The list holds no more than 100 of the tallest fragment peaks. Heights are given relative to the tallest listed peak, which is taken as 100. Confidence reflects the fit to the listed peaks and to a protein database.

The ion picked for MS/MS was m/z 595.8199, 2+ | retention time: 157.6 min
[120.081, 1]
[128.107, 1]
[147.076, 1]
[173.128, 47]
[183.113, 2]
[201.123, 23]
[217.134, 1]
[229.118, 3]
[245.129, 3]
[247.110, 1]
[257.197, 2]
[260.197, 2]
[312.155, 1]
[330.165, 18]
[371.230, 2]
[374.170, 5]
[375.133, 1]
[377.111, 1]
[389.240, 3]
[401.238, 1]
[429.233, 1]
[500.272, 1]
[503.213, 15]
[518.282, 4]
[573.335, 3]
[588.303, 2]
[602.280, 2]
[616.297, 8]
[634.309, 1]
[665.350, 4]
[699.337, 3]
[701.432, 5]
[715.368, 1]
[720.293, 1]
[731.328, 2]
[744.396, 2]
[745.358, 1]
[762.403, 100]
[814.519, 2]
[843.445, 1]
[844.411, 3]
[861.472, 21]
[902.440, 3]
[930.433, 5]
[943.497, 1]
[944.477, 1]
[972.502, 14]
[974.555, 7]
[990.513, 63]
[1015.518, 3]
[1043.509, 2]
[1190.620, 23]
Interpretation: TVEVPFEELK
ID confidence: high
Modified residues: none | Elemental formula: C55H87N11O18 | Calculated monoisotopic mass: 1189.6231 Da | Matched intensity: 81% | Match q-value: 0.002 | Protein: Trigger factor (tig, A0A2X0UCE0) | Protein positions: 16-25 | Measured neutral mass: 1189.625 Da | Specificity: one end was not made by the enzyme | Order not fixed by the main ion series: T1-V2, L9-K10
Assigned peaks: 260.197 y2, 389.240 y3, 518.282 y4, 665.350 y5, 762.403 y6, 861.472 y7, 990.513 y8, 201.123 b2, 330.165 b3, 429.233 b4, 371.230 y3-H2O, 500.272 y4-H2O, 744.396 y6-H2O, 972.502 y8-H2O, 183.113 b2-H2O, 312.155 b3-H2O, 173.128 a2, 401.238 a4, 217.134 int(PF-CO), 229.118 int(VE), 245.129 int(PF), 374.170 int(PFE), 503.213 int(PFEE), 616.297 int(PFEEL), 120.081 imm(F)

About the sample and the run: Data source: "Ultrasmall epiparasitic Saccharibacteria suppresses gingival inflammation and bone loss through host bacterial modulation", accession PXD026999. Organism: Schaalia odontolytica. The sample: material: cell wall; medium: brain heart infusion (BHI) broth; time: 24 h growth; extract: mutanolysin-released cell wall proteins. Digestion protease: trypsin. Acquired on Orbitrap Fusion.